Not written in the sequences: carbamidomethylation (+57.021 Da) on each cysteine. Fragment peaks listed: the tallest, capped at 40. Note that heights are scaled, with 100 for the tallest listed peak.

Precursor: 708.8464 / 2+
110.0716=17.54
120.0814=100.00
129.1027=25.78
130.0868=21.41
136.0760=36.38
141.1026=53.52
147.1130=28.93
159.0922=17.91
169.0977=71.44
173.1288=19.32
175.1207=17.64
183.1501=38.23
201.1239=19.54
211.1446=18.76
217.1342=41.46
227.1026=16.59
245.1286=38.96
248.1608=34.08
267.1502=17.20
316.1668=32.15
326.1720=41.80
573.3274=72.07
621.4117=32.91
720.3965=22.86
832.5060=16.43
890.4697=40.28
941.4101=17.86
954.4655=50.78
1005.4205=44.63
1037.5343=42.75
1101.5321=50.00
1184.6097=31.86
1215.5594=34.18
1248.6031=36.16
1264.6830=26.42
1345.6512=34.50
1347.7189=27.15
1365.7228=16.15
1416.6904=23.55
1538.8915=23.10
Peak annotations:
147.11 → y1
248.16 → y2
573.33 → y5
720.40 → y6
954.47 → y8
1101.53 → y9
1248.60 → y10
1345.65 → y11
169.10 → b2
316.17 → b3
129.10 → y1-H2O
130.09 → y1-NH3
890.47 → y8-CH4SO
1037.53 → y9-CH4SO
1184.61 → y10-CH4SO
141.10 → a2
1416.69 → precursor
173.13 → int(VT-CO)
201.12 → int(VT)
217.13 → int(PF-CO)
227.10 → int(PE)
245.13 → int(PF)
326.17 → int(PEV)
120.08 → immonium F
Proposed peptide: APFFSM[+15.9949]FPEVTK (0.99)
Mass error: -0.9 ppm
Intensity explained: 70%
Backbone bonds with an ion: 8 of 11
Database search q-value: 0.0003
Protein: Pisatin demethylase (SMACR_12595, A0A8S9A599)
Organism: Sordaria macrospora
Order not shown by the fragments: S5-M6, P8-V10

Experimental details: Taxon: Sordaria macrospora. Digestion of the proteins employed trypsin. Data were collected on Q Exactive HF. The peak lists were processed by MaxQuant, which moves fragments of known charge to their 1+ m/z.